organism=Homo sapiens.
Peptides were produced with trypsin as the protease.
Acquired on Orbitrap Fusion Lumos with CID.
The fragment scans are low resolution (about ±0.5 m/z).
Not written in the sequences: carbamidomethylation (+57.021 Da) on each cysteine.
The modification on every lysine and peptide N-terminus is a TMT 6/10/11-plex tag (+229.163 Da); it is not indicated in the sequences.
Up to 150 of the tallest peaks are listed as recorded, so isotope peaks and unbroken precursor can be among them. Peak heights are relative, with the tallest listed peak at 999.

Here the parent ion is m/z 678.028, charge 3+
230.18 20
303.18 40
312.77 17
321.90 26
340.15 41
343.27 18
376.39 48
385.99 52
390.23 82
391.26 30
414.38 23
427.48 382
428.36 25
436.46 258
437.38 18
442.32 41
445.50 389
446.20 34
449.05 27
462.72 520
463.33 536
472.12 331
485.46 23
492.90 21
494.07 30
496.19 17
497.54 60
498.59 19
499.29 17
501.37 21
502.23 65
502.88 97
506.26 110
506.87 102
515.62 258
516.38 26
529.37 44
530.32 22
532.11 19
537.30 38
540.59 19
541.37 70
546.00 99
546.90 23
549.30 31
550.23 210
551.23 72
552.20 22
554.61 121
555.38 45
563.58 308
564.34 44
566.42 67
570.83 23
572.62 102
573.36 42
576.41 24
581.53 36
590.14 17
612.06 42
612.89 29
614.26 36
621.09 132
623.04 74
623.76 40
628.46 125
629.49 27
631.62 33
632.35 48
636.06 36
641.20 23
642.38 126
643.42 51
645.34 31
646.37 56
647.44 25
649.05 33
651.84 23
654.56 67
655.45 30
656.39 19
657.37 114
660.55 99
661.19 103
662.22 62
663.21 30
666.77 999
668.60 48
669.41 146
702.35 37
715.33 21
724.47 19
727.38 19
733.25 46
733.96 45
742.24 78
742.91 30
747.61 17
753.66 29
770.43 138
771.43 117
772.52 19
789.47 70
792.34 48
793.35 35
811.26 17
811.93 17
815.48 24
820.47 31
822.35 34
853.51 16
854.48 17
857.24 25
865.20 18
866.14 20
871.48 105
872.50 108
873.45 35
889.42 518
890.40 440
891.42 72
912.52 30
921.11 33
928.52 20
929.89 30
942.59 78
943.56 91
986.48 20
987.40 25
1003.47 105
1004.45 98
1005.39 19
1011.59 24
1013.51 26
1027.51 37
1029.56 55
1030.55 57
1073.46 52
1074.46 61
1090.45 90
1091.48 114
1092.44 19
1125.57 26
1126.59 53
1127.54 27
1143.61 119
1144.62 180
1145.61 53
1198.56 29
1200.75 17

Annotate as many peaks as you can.
303.18 -> y2+ | 390.23 -> y3+ | 391.26 -> y3+ iso1 | 442.32 -> b2+ | 445.50 -> y7++ | 501.37 -> a3+ | 502.23 -> y8++ | 506.26 -> b8-H2O++ | 515.62 -> b8++ | 529.37 -> b3+ | 546.00 -> y9++ | 550.23 -> y4+ | 551.23 -> y4+ iso1 | 563.58 -> b9-H2O++ | 621.09 -> b10++ | 642.38 -> b4+ | 643.42 -> b4+ iso1 | 661.19 -> y5-H2O+ | 770.43 -> b5+ | 792.34 -> y6+ | 871.48 -> b6+ | 889.42 -> y7+ | 942.59 -> b7+ | 1003.47 -> y8+ | 1029.56 -> b8+ | 1090.45 -> y9+ | 1143.61 -> b9+

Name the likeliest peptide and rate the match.
IVSLQTASNPIECSQR
Chance of being right: 0.99

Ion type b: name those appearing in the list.
b2, b3, b4, b5, b6, b7, b8, b9 and b10.

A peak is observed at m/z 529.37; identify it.
m/z 529.37: b3+, the first 3 residues (IVS), charge 1+.